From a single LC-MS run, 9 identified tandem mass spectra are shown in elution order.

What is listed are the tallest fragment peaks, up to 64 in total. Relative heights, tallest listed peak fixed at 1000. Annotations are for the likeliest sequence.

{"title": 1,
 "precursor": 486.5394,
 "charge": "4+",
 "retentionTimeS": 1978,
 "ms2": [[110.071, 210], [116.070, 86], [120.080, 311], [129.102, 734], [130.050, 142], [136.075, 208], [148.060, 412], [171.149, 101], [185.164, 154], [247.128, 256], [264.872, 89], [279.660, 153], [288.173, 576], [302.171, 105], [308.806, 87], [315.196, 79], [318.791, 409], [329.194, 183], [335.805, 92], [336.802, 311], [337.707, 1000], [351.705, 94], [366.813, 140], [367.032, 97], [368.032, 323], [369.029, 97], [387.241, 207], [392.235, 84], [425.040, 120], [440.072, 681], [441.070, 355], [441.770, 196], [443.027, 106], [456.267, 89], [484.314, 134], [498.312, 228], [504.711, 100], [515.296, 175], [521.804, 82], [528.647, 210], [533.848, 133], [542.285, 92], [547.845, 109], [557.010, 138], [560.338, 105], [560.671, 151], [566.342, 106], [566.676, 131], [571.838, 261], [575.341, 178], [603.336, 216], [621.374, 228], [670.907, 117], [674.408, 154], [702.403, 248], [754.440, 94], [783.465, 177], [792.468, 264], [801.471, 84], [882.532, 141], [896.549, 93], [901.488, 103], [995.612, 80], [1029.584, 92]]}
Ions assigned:
148.060  y1+
247.128  y2+
901.488  y8+
1029.584  y9+
515.296  y9++
571.838  y10++
621.374  y11++
670.907  y12++
456.267  b4+
603.336  b5+
302.171  b5++
702.403  b6+
351.705  b6++
801.471  b7+
792.468  b14++
528.647  b14+++
566.342  b15+++
130.050  y1-H2O+
783.465  b7-H2O+
392.235  b7-H2O++
896.549  b8-H2O+
575.341  a5+
674.408  a6+
120.080  imm F
566.676  b15+++ isotope
Assignment: RKNGFVVLKGRPCKIVE (99%)
PTMs: none
Intensity explained: 34%
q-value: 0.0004

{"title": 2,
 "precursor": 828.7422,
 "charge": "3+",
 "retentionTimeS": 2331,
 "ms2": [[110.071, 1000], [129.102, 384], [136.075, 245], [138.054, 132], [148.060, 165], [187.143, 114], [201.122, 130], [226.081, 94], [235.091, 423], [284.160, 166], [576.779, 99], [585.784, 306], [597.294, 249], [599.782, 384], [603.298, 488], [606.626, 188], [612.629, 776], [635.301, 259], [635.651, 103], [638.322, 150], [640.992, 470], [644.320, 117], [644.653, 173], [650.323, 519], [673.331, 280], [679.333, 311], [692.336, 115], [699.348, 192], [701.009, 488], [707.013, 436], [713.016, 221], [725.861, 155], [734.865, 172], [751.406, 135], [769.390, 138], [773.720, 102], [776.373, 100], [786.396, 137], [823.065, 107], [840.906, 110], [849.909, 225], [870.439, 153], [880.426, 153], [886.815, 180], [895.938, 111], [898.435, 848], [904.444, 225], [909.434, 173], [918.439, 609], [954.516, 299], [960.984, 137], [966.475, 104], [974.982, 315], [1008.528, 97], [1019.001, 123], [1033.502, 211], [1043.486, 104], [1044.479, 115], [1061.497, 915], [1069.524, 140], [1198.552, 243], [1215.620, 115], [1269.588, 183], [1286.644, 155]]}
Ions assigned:
148.060  y1+
235.091  y2+
786.396  y7+
1215.620  y11+
1286.644  y12+
769.390  b8+
898.435  b9+
1061.497  b10+
1198.552  b11+
599.782  b11++
1269.588  b12+
635.301  b12++
699.348  b13++
734.865  b14++
849.909  b16++
918.439  b17++
974.982  b18++
226.081  b2-H2O+
880.426  b9-H2O+
1043.486  b10-H2O+
1044.479  b10-NH3+
725.861  b14-H2O++
840.906  b16-H2O++
909.434  b17-H2O++
966.475  b18-NH3++
870.439  a9+
1033.502  a10+
823.065  prec-NH3+++
201.122  int LS
110.071  imm H
136.075  imm Y
Assignment: ENGGARLAEYHAKATEHLSTLSE (99%)
PTMs: none
Intensity explained: 51%
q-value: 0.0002
Taxon: Homo sapiens

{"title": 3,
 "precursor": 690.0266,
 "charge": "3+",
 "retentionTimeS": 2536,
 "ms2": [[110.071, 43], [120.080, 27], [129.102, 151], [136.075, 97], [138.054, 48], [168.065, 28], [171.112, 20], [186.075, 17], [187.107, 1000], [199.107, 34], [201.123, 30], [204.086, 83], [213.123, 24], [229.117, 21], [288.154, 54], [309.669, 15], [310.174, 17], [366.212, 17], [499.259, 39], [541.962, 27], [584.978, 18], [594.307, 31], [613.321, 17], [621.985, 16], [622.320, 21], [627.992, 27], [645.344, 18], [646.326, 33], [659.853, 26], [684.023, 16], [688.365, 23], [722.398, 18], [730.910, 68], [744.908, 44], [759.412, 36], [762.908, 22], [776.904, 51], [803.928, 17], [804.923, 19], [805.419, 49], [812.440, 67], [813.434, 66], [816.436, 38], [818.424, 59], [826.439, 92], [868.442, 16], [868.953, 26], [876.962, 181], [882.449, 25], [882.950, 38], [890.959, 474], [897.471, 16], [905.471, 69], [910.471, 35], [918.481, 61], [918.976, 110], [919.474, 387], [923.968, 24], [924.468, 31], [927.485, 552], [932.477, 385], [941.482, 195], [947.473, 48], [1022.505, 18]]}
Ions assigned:
187.107  y2+
288.154  y3+
229.117  b2+
499.259  b4+
646.326  b5+
759.412  b6+
816.436  b7+
947.473  b8+
659.853  b11++
688.365  b12++
744.908  b13++
826.439  b14++
890.959  b15++
941.482  b16++
882.449  b15-NH3++
932.477  b16-H2O++
201.123  a2+
919.474  a8+
684.023  prec-H2O+++
171.112  int IG
199.107  int TP
120.080  imm F
136.075  imm Y
882.950  b15-NH3++ isotope
Assignment: VENRFIGMKSRGIYETPA (99%)
PTMs: none
Intensity explained: 59%
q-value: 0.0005
Taxon: Homo sapiens

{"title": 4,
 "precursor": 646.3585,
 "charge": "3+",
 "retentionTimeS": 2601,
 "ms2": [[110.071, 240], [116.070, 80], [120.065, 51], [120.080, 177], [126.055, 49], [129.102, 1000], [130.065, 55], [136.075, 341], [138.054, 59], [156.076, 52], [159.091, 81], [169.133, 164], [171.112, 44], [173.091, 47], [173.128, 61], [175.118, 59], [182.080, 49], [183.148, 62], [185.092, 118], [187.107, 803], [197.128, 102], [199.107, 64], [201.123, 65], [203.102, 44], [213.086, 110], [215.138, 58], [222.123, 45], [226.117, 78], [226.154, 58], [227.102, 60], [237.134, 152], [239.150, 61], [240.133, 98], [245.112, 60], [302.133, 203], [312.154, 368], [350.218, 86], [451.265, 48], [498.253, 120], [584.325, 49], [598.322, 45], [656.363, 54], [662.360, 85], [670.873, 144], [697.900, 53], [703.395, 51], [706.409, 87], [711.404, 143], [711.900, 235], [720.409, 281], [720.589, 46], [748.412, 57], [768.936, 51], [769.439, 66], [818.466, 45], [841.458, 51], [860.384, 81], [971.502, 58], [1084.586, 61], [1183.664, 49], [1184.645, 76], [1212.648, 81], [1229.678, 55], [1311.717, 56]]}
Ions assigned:
187.107  y2+
302.133  y3+
498.253  y5+
1212.648  b10+
670.873  b11++
720.409  b12++
768.936  b13++
818.466  b14++
239.150  b2-H2O+
240.133  b2-NH3+
120.080  b2-H2O++
662.360  b11-NH3++
711.404  b12-H2O++
711.900  b12-NH3++
1184.645  a10+
312.154  int PVD
584.325  int QIWR
159.091  imm W
769.439  b13++ isotope
Assignment: KQIWRIEGSNKVPVDPA (90%)
PTMs: none
Intensity explained: 42%
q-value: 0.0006
Taxon: Homo sapiens

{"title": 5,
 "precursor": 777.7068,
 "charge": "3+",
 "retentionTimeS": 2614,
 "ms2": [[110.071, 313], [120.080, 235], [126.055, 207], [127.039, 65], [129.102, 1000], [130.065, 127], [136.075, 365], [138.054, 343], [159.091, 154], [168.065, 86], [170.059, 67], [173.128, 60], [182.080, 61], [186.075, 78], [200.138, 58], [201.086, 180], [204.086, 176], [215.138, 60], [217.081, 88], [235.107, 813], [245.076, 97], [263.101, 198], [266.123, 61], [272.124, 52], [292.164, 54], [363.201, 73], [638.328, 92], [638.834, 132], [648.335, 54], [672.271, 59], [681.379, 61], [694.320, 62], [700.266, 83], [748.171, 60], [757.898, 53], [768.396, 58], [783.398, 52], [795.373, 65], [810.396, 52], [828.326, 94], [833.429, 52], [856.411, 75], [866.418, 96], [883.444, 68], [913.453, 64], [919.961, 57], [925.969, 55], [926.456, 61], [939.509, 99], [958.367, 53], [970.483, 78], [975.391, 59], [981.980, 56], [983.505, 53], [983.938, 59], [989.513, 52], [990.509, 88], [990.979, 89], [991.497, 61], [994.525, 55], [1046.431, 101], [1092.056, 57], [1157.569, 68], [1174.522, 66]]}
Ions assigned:
866.418  y8+
994.525  y9+
1157.569  y10+
970.483  y17++
263.101  b2+
700.266  b6+
828.326  b7+
975.391  b8+
1046.431  b9+
1174.522  b10+
201.086  y2-H2O+
958.367  b8-NH3+
990.979  b17-NH3++
235.107  a2+
672.271  a6+
363.201  int AKY
110.071  imm H
120.080  imm F
136.075  imm Y
Assignment: DFEGNHQFAKYKSFKVADEA (90%)
PTMs: none
Intensity explained: 40%
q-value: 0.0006
Taxon: Homo sapiens

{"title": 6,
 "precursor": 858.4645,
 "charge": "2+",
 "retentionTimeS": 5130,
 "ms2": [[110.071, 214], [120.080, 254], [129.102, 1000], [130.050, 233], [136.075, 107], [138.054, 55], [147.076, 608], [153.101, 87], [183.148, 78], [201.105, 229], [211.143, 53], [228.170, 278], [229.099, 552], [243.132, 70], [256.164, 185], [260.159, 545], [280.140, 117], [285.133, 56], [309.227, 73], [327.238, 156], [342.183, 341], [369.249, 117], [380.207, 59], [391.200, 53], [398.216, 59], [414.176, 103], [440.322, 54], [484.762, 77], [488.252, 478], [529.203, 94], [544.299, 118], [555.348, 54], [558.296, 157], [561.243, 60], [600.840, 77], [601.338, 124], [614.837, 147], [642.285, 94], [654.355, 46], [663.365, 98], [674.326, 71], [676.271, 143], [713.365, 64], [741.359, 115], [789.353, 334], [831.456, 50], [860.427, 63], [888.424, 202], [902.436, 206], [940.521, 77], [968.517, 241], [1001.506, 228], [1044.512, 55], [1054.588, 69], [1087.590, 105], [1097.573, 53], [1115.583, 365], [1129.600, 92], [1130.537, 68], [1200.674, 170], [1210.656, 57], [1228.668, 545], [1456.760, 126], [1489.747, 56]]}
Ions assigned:
147.076  y1+
260.159  y2+
391.200  y3+
488.252  y4+
601.338  y5+
228.170  b2+
327.238  b3+
440.322  b4+
555.348  b5+
831.456  b7+
968.517  b8+
484.762  b8++
1115.583  b9+
558.296  b9++
1228.668  b10+
614.837  b10++
663.365  b11++
1456.760  b12+
130.050  y1-NH3+
243.132  y2-NH3+
211.143  b2-NH3+
309.227  b3-H2O+
1097.573  b9-H2O+
1210.656  b10-H2O+
654.355  b11-H2O++
940.521  a8+
1087.590  a9+
1200.674  a10+
201.105  int PM-CO
229.099  int PM
285.133  int HF
342.183  int LPM
398.216  int HFL
414.176  int FEH
529.203  int DFEH
561.243  int FEHF
110.071  imm H
120.080  imm F
Assignment: VKVLDFEHFLPMLQ (98%)
PTMs: none
Intensity explained: 65%
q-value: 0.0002
Taxon: Homo sapiens

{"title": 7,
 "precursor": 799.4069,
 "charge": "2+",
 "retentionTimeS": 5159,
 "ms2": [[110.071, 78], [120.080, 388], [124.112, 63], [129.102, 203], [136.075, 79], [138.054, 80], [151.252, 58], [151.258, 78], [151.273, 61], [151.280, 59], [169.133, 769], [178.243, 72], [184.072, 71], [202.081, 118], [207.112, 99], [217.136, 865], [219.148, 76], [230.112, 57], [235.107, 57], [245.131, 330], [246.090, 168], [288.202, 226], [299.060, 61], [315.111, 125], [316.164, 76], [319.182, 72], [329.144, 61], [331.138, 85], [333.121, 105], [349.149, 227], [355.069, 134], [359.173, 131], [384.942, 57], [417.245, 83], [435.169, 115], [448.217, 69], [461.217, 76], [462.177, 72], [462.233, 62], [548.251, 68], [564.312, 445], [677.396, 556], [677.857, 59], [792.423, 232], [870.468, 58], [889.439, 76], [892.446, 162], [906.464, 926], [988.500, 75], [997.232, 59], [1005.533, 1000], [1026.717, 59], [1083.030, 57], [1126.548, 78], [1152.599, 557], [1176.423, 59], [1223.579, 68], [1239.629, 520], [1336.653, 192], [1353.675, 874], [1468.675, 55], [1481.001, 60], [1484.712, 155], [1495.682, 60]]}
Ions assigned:
288.202  y2+
417.245  y3+
564.312  y4+
677.396  y5+
792.423  y6+
906.464  y7+
1005.533  y8+
1152.599  y9+
1239.629  y10+
1353.675  y11+
1484.712  y12+
245.131  b2+
359.173  b3+
889.439  y7-NH3+
988.500  y8-NH3+
1336.653  y11-NH3+
217.136  a2+
184.072  int NS-H2O
202.081  int NS
207.112  int SF-CO
235.107  int SF
246.090  int MN
315.111  int MNS-H2O
329.144  int VND
331.138  int NSF-H2O
333.121  int MNS
349.149  int NSF
448.217  int NSFV
120.080  imm F
Assignment: IMNSFVNDIFERI (99%)
PTMs: none
Intensity explained: 72%
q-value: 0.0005

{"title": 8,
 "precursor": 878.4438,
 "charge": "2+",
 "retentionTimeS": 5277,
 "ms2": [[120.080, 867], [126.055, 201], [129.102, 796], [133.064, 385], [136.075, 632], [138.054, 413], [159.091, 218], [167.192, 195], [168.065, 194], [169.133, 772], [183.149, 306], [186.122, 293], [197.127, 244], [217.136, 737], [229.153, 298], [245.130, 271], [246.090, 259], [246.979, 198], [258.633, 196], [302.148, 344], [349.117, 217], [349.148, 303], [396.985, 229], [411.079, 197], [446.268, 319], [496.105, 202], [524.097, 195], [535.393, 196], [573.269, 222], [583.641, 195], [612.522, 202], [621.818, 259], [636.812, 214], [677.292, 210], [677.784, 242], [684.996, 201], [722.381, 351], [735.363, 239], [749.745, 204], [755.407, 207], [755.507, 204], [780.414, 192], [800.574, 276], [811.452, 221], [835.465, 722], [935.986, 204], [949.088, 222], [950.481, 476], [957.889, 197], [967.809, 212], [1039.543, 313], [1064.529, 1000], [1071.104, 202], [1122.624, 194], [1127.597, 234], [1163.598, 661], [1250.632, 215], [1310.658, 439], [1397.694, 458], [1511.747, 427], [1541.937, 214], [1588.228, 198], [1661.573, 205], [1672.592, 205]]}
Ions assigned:
446.268  y4+
722.381  y6+
835.465  y7+
950.481  y8+
1064.529  y9+
1163.598  y10+
1310.658  y11+
1397.694  y12+
1511.747  y13+
245.130  b2+
217.136  a2+
349.148  int NSF
120.080  imm F
Assignment: IMNSFVNDIFERIAS (99%)
PTMs: none
Intensity explained: 35%
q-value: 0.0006

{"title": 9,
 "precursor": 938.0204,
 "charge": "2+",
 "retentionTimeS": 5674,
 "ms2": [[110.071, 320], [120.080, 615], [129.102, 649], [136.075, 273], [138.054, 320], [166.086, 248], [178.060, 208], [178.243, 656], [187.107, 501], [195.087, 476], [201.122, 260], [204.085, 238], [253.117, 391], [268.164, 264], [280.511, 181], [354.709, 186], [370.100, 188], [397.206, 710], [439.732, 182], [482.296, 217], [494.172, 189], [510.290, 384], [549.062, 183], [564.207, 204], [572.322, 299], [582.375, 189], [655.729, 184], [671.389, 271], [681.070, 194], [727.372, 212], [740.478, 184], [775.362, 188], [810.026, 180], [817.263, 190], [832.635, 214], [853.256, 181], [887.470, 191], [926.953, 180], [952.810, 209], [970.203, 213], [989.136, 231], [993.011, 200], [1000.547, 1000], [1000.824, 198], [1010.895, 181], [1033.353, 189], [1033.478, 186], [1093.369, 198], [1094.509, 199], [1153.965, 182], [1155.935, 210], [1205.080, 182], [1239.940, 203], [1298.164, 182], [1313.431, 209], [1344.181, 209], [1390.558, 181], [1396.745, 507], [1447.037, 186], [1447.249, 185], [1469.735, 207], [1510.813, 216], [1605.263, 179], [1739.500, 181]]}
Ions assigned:
166.086  y1+
253.117  y2+
572.322  b6+
671.389  b7+
887.470  b9+
1000.547  b10+
1396.745  b14+
268.164  int PLG
397.206  int PLGE
510.290  int PLGEI
120.080  imm F
Assignment: MKGIAAVTDIPLGEIISF (90%)
PTMs: none
Intensity explained: 29%
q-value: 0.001
Taxon: Homo sapiens

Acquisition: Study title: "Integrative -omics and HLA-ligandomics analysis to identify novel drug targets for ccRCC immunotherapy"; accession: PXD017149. In terms of species, the sample is from Homo sapiens. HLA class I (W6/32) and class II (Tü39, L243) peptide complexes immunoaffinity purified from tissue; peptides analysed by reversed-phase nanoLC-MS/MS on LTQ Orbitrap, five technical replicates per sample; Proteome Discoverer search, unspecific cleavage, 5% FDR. The sample: material: tumor tissue; clinical group: clear cell renal cell carcinoma; extract: HLA class II peptides (Tü39 and L243 immunoprecipitation). Proteolytic digestion was not part of the sample preparation. Instrument: LTQ Orbitrap; fragmentation: HCD.